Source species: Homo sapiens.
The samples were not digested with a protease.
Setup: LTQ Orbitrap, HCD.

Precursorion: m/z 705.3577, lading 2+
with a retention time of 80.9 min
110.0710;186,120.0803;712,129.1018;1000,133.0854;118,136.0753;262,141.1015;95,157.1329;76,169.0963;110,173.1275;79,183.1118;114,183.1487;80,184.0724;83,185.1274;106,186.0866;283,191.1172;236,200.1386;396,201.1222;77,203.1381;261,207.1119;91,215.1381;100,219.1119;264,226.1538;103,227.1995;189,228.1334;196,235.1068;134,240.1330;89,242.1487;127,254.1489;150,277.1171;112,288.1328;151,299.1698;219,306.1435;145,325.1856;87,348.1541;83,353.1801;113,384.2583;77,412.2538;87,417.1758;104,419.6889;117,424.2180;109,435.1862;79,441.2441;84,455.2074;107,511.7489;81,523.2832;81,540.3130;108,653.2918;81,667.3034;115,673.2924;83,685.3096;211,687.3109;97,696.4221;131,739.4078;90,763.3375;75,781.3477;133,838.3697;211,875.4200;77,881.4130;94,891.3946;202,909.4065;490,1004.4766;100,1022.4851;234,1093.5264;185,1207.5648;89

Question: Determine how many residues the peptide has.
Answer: The peptide is 14 residues long.

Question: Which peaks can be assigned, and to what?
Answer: 120.08 (imm(F)), 185.13 (y2-H2O), 191.12 (a2), 203.14 (y2), 219.11 (b2), 242.15 (internal GAL), 288.13 (b3-H2O), 299.17 (y3-H2O), 306.14 (b3), 348.15 (internal FEA), 412.25 (internal LANI), 435.19 (internal ASFE), 653.29 (b6), 763.34 (b7-H2O), 781.35 (b7), 838.37 (b8), 881.41 (a9), 891.39 (b9-H2O), 909.41 (b9), 1004.48 (b10-H2O), 1022.49 (b10), 1093.53 (b11), 1207.56 (b12)

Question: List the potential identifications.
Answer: FASFEAQGALANIA
Confidence: probable, 95%
Alternative assignments: none

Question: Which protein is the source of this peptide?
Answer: HLA class II histocompatibility antigen, DR alpha chain (HLA-DRA, P01903), residues 76 to 89.

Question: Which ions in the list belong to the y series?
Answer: y2.

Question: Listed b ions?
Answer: b2, b3, b6, b7, b8, b9, b10, b11 and b12.

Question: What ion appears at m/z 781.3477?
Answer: Identity of m/z 781.3477: b7 - the first 7 residues (FASFEAQ), charge 1+.